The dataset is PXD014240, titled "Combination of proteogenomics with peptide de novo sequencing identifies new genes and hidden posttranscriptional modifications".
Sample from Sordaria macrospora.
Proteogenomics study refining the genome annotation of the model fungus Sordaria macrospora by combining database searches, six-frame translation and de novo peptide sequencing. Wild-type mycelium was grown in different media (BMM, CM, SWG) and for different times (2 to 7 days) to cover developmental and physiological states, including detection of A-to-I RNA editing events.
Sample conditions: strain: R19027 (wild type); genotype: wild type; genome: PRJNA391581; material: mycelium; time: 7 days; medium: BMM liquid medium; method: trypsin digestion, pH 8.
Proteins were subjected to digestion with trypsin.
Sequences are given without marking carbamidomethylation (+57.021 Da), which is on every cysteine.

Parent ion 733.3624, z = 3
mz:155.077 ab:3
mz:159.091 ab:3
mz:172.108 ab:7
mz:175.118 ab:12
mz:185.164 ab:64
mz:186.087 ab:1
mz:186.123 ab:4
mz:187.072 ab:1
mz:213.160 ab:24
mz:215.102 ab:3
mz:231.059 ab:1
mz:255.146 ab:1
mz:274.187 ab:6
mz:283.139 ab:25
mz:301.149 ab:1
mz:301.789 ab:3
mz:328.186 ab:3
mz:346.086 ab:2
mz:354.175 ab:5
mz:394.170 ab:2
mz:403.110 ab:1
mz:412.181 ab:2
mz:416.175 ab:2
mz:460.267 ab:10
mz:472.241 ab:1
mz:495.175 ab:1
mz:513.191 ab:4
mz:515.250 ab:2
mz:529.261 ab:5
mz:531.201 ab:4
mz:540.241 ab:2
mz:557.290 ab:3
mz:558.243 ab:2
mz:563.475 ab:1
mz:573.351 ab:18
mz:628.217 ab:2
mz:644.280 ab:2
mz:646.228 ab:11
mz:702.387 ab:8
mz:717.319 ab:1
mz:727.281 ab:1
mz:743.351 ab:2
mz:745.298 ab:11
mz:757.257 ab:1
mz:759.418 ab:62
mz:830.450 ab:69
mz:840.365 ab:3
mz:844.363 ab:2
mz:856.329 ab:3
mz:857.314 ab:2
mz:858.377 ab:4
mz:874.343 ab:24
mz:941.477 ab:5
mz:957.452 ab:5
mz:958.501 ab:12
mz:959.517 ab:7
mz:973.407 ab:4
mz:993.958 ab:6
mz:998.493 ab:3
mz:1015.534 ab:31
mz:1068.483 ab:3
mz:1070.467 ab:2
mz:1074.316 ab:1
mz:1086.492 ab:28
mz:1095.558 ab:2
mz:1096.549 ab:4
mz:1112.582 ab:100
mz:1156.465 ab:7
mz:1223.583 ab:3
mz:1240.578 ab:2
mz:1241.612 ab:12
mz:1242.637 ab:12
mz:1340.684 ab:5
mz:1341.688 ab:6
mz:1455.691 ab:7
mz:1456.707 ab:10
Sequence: IVDDDGKDVEPGQAGELWVR
Match probability: 99%
Molecular formula: C95H148N26O34; Explained intensity: 78%; Bond coverage: 16 of 19; Protein match: Uncharacterized protein (SMACR_09294, A0A8S9A126); Protein positions: 392-411; Organism: Sordaria macrospora; Observed mass: 2197.065 Da; Residues whose order the peaks leave open: I1-V2, G6-K7
Assignments: {"159.091": "imm W", "175.118": "y1", "185.164": "a2", "186.087": "internal GQ", "186.123": "internal GK", "187.072": "internal GE", "213.160": "b2", "215.102": "internal VD", "231.059": "internal DD", "274.187": "y2", "283.139": "internal PGQ", "301.149": "internal DGK", "328.186": "b3", "346.086": "internal DDD", "354.175": "internal PGQA", "403.110": "internal DDDG", "412.181": "internal EPGQ", "416.175": "internal DDGK", "460.267": "y3", "472.241": "internal KDVE", "540.241": "internal PGQAGE", "558.243": "b5", "573.351": "y4", "702.387": "y5", "743.351": "b7", "759.418": "y6", "830.450": "y7", "840.365": "b8-H2O", "858.377": "b8", "941.477": "y8-NH3", "957.452": "b9", "958.501": "y8", "998.493": "y9-NH3", "1015.534": "y9", "1068.483": "b10-H2O", "1086.492": "b10", "1095.558": "y10-NH3", "1112.582": "y10", "1240.578": "b12", "1241.612": "y11", "1340.684": "y12", "1341.688": "y12 13C"}